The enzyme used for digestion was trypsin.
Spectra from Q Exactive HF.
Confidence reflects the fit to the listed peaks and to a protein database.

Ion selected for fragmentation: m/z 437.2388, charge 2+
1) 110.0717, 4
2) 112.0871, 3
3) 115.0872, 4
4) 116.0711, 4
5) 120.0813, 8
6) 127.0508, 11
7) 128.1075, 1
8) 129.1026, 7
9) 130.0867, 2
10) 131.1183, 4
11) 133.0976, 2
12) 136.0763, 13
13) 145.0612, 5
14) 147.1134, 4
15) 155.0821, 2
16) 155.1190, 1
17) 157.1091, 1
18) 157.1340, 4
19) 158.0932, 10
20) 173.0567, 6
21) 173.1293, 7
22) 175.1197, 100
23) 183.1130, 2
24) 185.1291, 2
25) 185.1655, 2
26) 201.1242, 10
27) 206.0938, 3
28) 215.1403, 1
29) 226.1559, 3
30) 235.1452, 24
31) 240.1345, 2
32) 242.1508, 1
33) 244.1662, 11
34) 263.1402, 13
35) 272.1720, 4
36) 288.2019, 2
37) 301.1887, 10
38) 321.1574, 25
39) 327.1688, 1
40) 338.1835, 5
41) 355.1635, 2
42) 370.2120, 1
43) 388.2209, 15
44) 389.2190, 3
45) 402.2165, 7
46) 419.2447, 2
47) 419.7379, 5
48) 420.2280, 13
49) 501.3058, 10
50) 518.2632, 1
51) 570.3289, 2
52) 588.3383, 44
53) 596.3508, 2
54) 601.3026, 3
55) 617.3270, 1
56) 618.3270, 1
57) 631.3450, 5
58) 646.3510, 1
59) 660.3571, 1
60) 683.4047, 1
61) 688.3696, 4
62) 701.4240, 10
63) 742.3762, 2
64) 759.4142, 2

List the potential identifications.
  GDISISGPK | high

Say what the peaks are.
y(1)-H2O at 129.1026 | y(1)-NH3 at 130.0867 | a(2) at 145.0612 | y(1) at 147.1134 | b(2) at 173.0567 | y(2)-H2O at 226.1559 | y(5)-H2O^2 at 242.1508 | y(2) at 244.1662 | y(3) at 301.1887 | b(4)-H2O at 355.1635 | y(4)-H2O at 370.2120 | y(4) at 388.2209 | y(5) at 501.3058 | y(6)-H2O at 570.3289 | y(6) at 588.3383 | y(7) at 701.4240

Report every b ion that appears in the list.
b2.

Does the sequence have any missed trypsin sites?
None present.

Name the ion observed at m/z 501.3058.
For m/z 501.3058, the assignment is y(5): the last 5 residues (ISGPK), charge 1+.